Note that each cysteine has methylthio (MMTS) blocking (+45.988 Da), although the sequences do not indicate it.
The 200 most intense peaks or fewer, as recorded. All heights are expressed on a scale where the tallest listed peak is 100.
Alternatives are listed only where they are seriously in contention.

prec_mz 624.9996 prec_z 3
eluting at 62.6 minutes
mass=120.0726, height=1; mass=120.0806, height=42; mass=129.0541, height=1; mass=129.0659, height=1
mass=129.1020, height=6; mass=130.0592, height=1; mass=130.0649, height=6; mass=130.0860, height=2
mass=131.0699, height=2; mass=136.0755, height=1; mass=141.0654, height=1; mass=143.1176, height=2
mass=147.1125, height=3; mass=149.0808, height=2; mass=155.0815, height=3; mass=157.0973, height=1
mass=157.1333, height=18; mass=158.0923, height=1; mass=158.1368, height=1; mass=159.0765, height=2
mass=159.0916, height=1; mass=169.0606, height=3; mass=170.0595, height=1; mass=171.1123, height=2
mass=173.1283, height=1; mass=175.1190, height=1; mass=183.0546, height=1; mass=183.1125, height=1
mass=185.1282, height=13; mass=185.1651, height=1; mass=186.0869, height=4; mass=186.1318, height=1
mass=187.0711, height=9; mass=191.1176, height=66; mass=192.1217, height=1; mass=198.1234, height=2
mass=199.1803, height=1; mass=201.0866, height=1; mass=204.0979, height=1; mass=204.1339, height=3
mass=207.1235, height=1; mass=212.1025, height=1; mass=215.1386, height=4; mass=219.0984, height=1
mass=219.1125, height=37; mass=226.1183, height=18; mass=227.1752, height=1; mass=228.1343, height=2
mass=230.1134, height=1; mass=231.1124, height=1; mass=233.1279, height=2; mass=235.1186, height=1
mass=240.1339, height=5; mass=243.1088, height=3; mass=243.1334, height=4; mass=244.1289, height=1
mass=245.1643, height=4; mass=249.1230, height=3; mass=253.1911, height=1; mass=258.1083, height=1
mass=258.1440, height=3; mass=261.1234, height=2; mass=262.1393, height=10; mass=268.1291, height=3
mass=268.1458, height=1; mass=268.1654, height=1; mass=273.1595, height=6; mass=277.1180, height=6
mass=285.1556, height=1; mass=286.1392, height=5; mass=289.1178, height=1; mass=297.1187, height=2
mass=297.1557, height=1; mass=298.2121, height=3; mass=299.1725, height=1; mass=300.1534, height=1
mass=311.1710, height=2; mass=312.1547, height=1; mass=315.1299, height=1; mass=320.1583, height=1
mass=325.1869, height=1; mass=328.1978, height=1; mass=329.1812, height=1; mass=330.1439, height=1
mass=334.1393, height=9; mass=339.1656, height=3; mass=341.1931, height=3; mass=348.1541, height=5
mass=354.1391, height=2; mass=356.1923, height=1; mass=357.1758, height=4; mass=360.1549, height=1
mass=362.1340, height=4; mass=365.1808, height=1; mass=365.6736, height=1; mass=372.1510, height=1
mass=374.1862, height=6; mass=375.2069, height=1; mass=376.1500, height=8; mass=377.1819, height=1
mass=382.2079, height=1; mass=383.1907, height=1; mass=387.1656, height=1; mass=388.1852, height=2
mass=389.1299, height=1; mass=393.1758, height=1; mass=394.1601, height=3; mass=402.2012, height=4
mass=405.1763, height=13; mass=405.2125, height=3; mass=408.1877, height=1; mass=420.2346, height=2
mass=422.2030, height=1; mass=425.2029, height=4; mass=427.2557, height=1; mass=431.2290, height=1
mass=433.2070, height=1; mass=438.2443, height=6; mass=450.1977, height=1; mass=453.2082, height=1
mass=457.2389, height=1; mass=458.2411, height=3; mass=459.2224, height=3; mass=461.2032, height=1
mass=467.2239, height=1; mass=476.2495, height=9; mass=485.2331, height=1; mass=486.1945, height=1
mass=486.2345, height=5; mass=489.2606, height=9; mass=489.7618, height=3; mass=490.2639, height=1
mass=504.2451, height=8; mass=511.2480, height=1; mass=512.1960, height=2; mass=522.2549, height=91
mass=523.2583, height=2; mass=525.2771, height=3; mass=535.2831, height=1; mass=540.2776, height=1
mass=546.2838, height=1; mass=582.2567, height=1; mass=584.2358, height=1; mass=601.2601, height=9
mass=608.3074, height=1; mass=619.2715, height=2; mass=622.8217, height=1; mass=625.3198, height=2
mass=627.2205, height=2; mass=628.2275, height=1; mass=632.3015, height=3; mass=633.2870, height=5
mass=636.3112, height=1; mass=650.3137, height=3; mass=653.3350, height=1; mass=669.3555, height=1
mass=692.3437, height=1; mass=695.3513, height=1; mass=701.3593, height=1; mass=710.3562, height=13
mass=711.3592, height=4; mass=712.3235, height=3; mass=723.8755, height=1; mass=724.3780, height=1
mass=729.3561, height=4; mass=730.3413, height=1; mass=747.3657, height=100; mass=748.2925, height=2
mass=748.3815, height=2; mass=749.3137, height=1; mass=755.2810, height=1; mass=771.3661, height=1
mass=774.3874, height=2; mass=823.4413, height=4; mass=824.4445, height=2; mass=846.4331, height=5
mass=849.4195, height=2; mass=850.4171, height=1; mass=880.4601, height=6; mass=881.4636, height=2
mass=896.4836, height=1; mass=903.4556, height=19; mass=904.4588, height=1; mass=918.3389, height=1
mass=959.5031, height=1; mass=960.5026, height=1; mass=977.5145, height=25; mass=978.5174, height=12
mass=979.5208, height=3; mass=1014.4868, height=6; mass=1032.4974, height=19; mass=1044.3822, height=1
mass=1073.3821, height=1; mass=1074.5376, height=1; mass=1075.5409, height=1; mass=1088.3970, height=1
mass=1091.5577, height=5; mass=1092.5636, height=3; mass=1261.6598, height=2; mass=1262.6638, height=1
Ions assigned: y1 +K 147.1125 | y2 +G 204.1339 | y3 +H 341.1931 | y4 +P 438.2443 | y5 +S 525.2771 | y6 +Q 653.3350 | y7 +G 710.3562 | y8 +L 823.4413 | y9 +G 880.4601 | y10 +P 977.5145 | y10^2 489.2606 | y11 +N 1091.5577 | y11^2 546.2838 | y13 +GL 1261.6598 | y15^2 +GQ 723.8755 | b2 +AL 185.1282 | b3 +L 298.2121 | b4 +E 427.2557 | b7 +GQG 669.3555 | b9 +LN 896.4836 | y1-H2O 129.1020 | y1-NH3 130.0860 | y4-H2O 420.2346 | y6-NH3 636.3112 | y7-H2O 692.3437 | y10-H2O 959.5031 | y11-NH3 1074.5376 | y13-NH3^2 622.8217 | a2 157.1333 | a2 isotope 158.1368 | b2 isotope 186.1318 | y10^2 isotope 489.7618 | y10^2 2nd isotope 490.2639 | y7 isotope 711.3592 | y15^2 isotope 724.3780 | y8 isotope 824.4445 | y9 isotope 881.4636 | y10-H2O isotope 960.5026 | y10 isotope 978.5174 | y10 2nd isotope 979.5208 | y11-NH3 isotope 1075.5409 | y11 isotope 1092.5636 | y13 isotope 1262.6638
Interpretation: ALLEGQGLNPGLGQSPHGK
Reliability: high, 90%
Lower-ranked matches: none
Monoisotopic mass: 1871.9854 Da | Explained intensity: 19% | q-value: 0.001 | Protein: CG-1 domain-containing protein (AXG93_3016s1380, A0A176WCI9) | Location: 400-418 | Species: Marchantia polymorpha | Order taken from the database: A1-L2, G5-Q6
Probable co-eluting peptide: AFEGVPQPYDK, 2+, precursor 625.81. Ions: b2 219.1125 | y2 262.1393 | b3 348.1541 | b4 405.1763 | y3 425.2029 | b5 504.2451 | y4 522.2549 | y5 650.3137 | b7 729.3561 | y6 747.3657 | y7 846.4331 | y8 903.4556 | y9 1032.4974

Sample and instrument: The sample is from Marchantia polymorpha. Proteolysis was carried out with trypsin. Setup: Orbitrap Exploris 480, HCD.